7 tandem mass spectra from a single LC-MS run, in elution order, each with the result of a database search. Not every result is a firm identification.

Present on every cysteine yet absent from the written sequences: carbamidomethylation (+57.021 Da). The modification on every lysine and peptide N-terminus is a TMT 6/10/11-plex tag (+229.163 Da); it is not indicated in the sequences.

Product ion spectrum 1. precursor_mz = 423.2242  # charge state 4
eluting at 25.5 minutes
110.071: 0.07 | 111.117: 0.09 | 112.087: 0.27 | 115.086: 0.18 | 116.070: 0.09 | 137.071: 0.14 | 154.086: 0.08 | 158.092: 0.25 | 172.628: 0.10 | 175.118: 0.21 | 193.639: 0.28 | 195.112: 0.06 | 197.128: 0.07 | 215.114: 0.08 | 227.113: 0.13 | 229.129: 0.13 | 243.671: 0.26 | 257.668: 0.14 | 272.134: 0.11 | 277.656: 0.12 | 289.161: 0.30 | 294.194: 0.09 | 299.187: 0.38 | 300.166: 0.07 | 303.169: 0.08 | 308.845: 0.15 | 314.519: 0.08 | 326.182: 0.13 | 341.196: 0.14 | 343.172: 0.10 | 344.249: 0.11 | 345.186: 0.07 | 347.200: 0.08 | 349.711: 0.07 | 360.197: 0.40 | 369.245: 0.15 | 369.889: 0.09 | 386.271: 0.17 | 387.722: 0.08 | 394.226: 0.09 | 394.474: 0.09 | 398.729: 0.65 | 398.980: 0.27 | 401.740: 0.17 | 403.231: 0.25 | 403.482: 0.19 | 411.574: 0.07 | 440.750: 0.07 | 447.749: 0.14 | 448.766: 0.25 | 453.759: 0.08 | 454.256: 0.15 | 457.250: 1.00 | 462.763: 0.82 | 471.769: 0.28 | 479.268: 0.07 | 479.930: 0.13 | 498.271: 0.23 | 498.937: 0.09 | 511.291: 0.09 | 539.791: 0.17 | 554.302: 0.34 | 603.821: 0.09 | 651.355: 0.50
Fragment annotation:
| m/z | ion |
|---|---|
| 175.118 | y1+ +R |
| 289.161 | y3+ +GG |
| 360.197 | y4+ +A |
| 457.250 | y5+ +P |
| 229.129 | y5++ |
| 554.302 | y6+ +P |
| 277.656 | y6++ |
| 651.355 | y7+ +P |
| 326.182 | y7++ |
| 447.749 | y9++ +SR |
| 498.271 | y10++ +T |
| 386.271 | b1+ +R |
| 193.639 | b1++ |
| 257.668 | b2++ +Q |
| 158.092 | y1-NH3+ |
| 215.114 | y2-NH3+ |
| 272.134 | y3-NH3+ |
| 343.172 | y4-NH3+ |
| 539.791 | y11-H3PO4++ |
| 603.821 | y12-H3PO4++ |
| 299.187 | b3-H3PO4++ |
| 349.711 | b4-H3PO4++ |
| 398.729 | precursor-H3PO4++++ |
| 195.112 | internal PP |
| 345.186 | internal TSR |
| 112.087 | imm R-NH3 |
| 398.980 | precursor-H3PO4++++ M+1 |
Call: RQT[Phospho]TSRPPPAGGR [0.95]
Share of listed intensity explained: 56%
Bonds covered: 10 of 12
Taxon: Homo sapiens
Order not fixed by the main ion series: S5-R6

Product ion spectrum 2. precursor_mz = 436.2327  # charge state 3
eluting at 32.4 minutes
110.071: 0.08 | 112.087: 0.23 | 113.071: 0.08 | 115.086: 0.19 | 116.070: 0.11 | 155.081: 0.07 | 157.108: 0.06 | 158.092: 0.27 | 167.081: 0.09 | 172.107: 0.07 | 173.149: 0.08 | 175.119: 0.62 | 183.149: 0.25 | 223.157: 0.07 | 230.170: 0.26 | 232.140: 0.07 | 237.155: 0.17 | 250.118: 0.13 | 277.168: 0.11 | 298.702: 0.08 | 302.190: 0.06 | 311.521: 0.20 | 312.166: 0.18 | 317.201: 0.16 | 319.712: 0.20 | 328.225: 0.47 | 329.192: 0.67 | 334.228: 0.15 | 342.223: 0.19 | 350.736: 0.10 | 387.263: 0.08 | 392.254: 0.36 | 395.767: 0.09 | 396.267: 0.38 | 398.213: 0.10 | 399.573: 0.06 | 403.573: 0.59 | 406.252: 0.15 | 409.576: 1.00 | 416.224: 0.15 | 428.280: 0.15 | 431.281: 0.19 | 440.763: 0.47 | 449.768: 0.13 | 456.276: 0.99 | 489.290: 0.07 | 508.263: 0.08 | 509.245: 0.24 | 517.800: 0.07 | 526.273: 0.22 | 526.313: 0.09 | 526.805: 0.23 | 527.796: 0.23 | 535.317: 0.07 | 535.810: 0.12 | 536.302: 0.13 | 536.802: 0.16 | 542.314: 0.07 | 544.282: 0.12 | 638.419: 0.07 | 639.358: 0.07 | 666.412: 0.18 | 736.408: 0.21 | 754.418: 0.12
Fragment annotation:
| m/z | ion |
|---|---|
| 175.119 | y1+ +R |
| 232.140 | y2+ +G |
| 329.192 | y3+ +P |
| 317.201 | b1+ +S |
| 237.155 | b2++ +R |
| 342.223 | b4++ +PI |
| 406.252 | b5++ +Q |
| 157.108 | y1-H2O+ |
| 158.092 | y1-NH3+ |
| 312.166 | y3-NH3+ |
| 398.213 | y4-H3PO4+ |
| 526.273 | y5-H3PO4+ |
| 639.358 | y6-H3PO4+ |
| 736.408 | y7-H3PO4+ |
| 456.276 | b2-NH3+ |
| 277.168 | b3-NH3++ |
| 666.412 | b4-NH3+ |
| 440.763 | b6-H3PO4++ |
| 489.290 | b7-H3PO4++ |
| 517.800 | b8-H3PO4++ |
| 403.573 | precursor-H3PO4+++ |
| 155.081 | internal PG |
| 112.087 | imm R-NH3 |
| 230.170 | tag ion |
Call: SRPIQS[Phospho]PGR [0.99]
Share of listed intensity explained: 48%
Bonds covered: 7 of 8
Taxon: Homo sapiens
Cleavage: one end was not made by the enzyme
Order not fixed by the main ion series: P3-I4

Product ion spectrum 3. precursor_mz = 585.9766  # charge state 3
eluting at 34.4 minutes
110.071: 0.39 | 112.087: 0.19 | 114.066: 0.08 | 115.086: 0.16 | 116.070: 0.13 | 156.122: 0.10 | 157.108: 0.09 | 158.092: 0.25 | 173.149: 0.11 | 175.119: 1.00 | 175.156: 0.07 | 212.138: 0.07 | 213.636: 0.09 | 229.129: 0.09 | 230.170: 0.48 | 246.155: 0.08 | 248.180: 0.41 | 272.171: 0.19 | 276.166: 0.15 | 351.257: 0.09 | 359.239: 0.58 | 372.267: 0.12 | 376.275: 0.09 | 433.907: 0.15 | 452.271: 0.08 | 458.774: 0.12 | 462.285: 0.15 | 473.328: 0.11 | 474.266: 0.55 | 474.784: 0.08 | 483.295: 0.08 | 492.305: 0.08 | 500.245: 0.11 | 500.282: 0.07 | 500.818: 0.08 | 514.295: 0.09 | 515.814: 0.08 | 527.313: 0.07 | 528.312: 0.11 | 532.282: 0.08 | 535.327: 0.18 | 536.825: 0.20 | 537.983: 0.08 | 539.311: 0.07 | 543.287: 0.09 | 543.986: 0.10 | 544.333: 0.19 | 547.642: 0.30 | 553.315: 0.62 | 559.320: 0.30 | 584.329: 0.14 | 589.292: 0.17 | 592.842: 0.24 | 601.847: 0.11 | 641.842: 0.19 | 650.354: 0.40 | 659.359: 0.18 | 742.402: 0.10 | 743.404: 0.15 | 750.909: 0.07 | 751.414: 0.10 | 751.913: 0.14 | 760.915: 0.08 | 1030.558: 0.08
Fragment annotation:
| m/z | ion |
|---|---|
| 175.119 | y1+ +R |
| 246.155 | y2+ +A |
| 359.239 | y3+ +I |
| 474.266 | y4+ +D |
| 589.292 | y5+ +N[Deamidated] |
| 372.267 | b2++ +KR |
| 500.818 | b4++ +EQ |
| 157.108 | y1-H2O+ |
| 158.092 | y1-NH3+ |
| 229.129 | y2-NH3+ |
| 492.305 | b4-NH3++ |
| 535.327 | b5-H3PO4++ |
| 592.842 | b6-H3PO4++ |
| 650.354 | b7-H3PO4++ |
| 553.315 | precursor-H3PO4+++ |
| 112.087 | imm R-NH3 |
| 230.170 | tag ion |
Call: KREQS[Phospho]N[Deamidated]DIAR [0.90]
Share of listed intensity explained: 46%
Bonds covered: 7 of 9
Taxon: Homo sapiens
Order not fixed by the main ion series: K1-R2, E3-Q4

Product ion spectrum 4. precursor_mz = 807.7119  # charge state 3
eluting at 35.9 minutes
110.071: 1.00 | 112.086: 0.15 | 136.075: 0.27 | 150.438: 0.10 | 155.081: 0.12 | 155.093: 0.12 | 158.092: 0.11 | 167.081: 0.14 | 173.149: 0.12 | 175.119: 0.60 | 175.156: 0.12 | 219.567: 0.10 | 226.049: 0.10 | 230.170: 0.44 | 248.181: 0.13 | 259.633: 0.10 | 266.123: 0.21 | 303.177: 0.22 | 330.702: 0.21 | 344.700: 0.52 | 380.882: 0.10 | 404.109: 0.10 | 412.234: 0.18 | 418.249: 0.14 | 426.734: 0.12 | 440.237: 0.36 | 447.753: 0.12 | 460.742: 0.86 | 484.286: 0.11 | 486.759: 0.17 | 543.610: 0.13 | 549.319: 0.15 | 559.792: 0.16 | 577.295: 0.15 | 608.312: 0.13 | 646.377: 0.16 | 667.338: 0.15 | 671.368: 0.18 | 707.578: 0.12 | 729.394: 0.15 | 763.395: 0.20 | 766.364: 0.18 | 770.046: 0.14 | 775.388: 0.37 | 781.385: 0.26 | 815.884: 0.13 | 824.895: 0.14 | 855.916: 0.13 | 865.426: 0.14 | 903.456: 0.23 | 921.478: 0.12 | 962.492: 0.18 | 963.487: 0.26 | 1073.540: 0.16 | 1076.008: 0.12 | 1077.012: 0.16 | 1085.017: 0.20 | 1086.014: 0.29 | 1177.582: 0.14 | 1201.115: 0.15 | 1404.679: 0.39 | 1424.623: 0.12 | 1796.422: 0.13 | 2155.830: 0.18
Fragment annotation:
| m/z | ion |
|---|---|
| 175.119 | y1+ +R |
| 303.177 | y2+ +Q |
| 440.237 | y3+ +H |
| 577.295 | y4+ +H |
| 763.395 | y6+ +SV |
| 962.492 | y8+ +AQ |
| 1177.582 | y10+ +SQ |
| 418.249 | b2+ +TS |
| 344.700 | b4++ +NR |
| 158.092 | y1-NH3+ |
| 671.368 | b4-NH3+ |
| 460.742 | b6-H3PO4++ |
| 110.071 | imm H |
| 112.086 | imm R-NH3 |
| 136.075 | imm Y |
| 230.170 | tag ion |
Call: TSNRYS[Phospho]PESQAQSVHHQR [0.90]; TSNRY[Phospho]SPESQAQSVHHQR [0.05]
Share of listed intensity explained: 42%
Bonds covered: 9 of 17
Taxon: Homo sapiens
Order not fixed by the main ion series: T1-S2, N3-R4, Y5-E8, S9-Q10, A11-Q12, S13-V14

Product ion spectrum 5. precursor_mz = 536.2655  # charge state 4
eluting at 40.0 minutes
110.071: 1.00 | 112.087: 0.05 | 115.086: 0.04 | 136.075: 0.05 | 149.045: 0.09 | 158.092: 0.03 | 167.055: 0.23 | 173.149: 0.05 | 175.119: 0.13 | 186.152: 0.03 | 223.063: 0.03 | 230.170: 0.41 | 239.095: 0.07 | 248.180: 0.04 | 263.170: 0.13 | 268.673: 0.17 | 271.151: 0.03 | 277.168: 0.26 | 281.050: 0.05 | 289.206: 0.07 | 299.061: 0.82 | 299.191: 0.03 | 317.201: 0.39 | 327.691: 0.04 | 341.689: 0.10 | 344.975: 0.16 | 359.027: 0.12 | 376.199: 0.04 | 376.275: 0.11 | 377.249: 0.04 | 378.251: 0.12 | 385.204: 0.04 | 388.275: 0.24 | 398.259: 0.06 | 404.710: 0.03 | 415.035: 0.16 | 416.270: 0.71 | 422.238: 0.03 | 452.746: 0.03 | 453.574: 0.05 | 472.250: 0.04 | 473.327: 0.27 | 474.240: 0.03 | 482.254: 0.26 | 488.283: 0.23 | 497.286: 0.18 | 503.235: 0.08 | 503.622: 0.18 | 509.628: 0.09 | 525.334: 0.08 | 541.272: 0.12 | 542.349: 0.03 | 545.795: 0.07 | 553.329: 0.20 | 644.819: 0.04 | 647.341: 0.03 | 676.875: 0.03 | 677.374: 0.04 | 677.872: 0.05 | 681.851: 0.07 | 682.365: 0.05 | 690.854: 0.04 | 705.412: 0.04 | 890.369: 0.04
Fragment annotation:
| m/z | ion |
|---|---|
| 376.275 | y1+ +K |
| 473.327 | y2+ +P |
| 497.286 | y6++ |
| 317.201 | b1+ +S |
| 416.270 | b2+ +V |
| 553.329 | b3+ +H |
| 277.168 | b3++ |
| 682.365 | b4+ +E |
| 341.689 | b4++ |
| 542.349 | y3-H2O+ |
| 705.412 | y4-H2O+ |
| 488.283 | y6-H2O++ |
| 545.795 | y7-NH3++ |
| 398.259 | b2-H2O+ |
| 376.199 | b5-H3PO4++ |
| 404.710 | b6-H3PO4++ |
| 289.206 | a1+ |
| 388.275 | a2+ |
| 525.334 | a3+ |
| 271.151 | internal NR |
| 110.071 | imm H |
| 112.087 | imm R-NH3 |
| 136.075 | imm Y |
| 230.170 | tag ion |
Call: SVHES[Phospho]GQNNRYSPK as its M+1 isotope [0.50]; SVHESGQNNRYS[Phospho]PK as its M+1 isotope [0.20]

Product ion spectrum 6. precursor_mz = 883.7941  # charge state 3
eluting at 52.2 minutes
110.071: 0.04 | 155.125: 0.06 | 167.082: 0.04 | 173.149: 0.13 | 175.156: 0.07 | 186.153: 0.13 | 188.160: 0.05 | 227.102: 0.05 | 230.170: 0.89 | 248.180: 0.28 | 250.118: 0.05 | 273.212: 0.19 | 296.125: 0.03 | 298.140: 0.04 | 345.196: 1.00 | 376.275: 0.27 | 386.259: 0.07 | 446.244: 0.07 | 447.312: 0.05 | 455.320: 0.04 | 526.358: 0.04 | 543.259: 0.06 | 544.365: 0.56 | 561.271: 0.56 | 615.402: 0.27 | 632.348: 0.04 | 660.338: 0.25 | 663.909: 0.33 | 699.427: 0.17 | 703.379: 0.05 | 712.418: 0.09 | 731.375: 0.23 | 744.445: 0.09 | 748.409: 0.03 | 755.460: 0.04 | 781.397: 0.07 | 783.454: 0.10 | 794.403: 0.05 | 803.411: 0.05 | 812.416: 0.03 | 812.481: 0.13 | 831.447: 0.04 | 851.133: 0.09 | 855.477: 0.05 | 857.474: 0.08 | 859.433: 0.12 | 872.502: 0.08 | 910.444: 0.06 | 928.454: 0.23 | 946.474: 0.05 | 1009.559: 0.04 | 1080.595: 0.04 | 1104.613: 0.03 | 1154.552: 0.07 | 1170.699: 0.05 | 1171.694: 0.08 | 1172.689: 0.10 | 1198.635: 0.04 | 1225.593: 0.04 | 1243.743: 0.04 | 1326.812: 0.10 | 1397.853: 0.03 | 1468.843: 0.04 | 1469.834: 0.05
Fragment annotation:
| m/z | ion |
|---|---|
| 376.275 | y1+ +K |
| 447.312 | y2+ +A |
| 544.365 | y3+ +P |
| 615.402 | y4+ +A |
| 744.445 | y5+ +E |
| 872.502 | y6+ +Q |
| 1326.812 | y8+ +PK |
| 663.909 | y8++ |
| 1397.853 | y9+ +A |
| 699.427 | y9++ |
| 812.481 | y11++ +PE |
| 345.196 | b1+ +N[Deamidated] |
| 526.358 | y3-H2O+ |
| 855.477 | y6-NH3+ |
| 543.259 | b3-H3PO4+ |
| 928.454 | b7-H3PO4+ |
| 1154.552 | b9-H3PO4+ |
| 1225.593 | b10-H3PO4+ |
| 851.133 | precursor-H3PO4+++ |
| 227.102 | internal PE |
| 298.140 | internal PEA |
| 455.320 | internal PK |
| 712.418 | internal PKQE |
| 783.454 | internal PKQEA |
| 230.170 | tag ion |
Call: N[Deamidated]T[Phospho]DVAQSPEAPKQEAPAK [0.90]
Share of listed intensity explained: 58%
Bonds covered: 10 of 17
Taxon: Homo sapiens
Order not fixed by the main ion series: T2-S7, P8-E9, P11-K12

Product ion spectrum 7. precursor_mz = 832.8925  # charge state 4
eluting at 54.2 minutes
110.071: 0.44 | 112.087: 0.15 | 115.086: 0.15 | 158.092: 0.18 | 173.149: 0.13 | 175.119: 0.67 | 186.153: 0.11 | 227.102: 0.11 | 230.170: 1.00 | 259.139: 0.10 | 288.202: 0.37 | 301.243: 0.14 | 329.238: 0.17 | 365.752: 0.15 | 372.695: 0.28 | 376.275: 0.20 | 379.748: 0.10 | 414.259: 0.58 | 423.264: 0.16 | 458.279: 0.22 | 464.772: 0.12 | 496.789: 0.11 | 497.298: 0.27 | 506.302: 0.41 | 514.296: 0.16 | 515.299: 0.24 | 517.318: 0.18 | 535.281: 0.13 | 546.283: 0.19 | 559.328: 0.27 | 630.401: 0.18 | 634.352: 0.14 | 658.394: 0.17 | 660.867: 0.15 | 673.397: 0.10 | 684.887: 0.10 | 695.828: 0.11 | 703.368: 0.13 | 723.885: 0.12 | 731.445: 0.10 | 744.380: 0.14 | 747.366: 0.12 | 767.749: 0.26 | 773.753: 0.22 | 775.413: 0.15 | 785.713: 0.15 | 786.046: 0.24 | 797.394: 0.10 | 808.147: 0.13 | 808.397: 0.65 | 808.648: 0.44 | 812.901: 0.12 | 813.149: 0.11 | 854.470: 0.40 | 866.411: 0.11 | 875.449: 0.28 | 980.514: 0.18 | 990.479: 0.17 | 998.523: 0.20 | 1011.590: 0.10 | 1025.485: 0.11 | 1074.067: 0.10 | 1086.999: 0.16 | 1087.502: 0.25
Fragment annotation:
| m/z | ion |
|---|---|
| 175.119 | y1+ +R |
| 535.281 | y5+ |
| 634.352 | y6+ +V |
| 329.238 | b1+ +V |
| 458.279 | b2+ +E |
| 559.328 | b3+ +T |
| 658.394 | b4+ +V |
| 464.772 | b6++ +NR |
| 684.887 | b10++ |
| 158.092 | y1-NH3+ |
| 259.139 | y2-NH3+ |
| 703.368 | y7-H3PO4+ |
| 875.449 | y9-H3PO4+ |
| 990.479 | y10-H3PO4+ |
| 695.828 | y13-H3PO4++ |
| 301.243 | a1+ |
| 630.401 | a4+ |
| 110.071 | imm H |
| 112.087 | imm R-NH3 |
| 230.170 | tag ion |
Call: VETVNREPLTMHSDREDDTAS[Phospho]VSTATR as its M+2 isotope [0.95]
Share of listed intensity explained: 36%
Bonds covered: 9 of 26
Taxon: Homo sapiens
Order not fixed by the main ion series: N5-R6, E7-T10, M11-S21, S23-T26

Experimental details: Origin (species): Homo sapiens. Sample conditions: material: biliary tract cancer cells; strain: KKU-100; time: 15 min; extract: Fe(III)-IMAC phosphopeptide enrichment. The sample was digested using trypsin. Mass spectrometer: Q Exactive.